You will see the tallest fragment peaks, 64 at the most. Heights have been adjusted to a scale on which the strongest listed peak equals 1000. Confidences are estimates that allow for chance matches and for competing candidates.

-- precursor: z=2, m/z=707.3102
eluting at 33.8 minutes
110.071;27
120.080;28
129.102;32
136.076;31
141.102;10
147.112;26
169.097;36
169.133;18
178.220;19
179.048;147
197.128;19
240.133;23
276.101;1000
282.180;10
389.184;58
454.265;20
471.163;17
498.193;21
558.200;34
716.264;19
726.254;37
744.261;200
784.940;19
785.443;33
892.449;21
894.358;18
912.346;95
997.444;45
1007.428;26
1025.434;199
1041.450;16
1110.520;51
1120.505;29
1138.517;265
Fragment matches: 179.05 (y1 +C[Carbamidomethyl]) | 276.10 (y2 +P) | 389.18 (y3 +L) | 471.16 (b4) | 558.20 (b5 +S) | 744.26 (b7 +GE) | 912.35 (b9 +PA) | 1025.43 (b10 +L) | 1138.52 (b11 +L) | 726.25 (b7-H2O) | 1007.43 (b10-H2O) | 1120.51 (b11-H2O) | 716.26 (a7) | 997.44 (a10) | 1110.52 (a11) | 141.10 (int(PA-CO)) | 169.10 (int(PA)) | 282.18 (int(PAL)) | 110.07 (imm H)
Plausible peptides:
1) MDSHSGEPALLPC[Carbamidomethyl] - 0.99
Elemental formula: C58H92N16O21S2
Mass error: -0.4 ppm
Share of listed intensity explained: 87%
Bonds covered: 7 of 12
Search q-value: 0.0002
Neutral mass: 1412.606 Da

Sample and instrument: Recorded for this sample: run type: standard; material: synthetic tryptic peptide pool. Spectra from Orbitrap Fusion ETD, fragmentation method HCD. Source: synthetic peptides.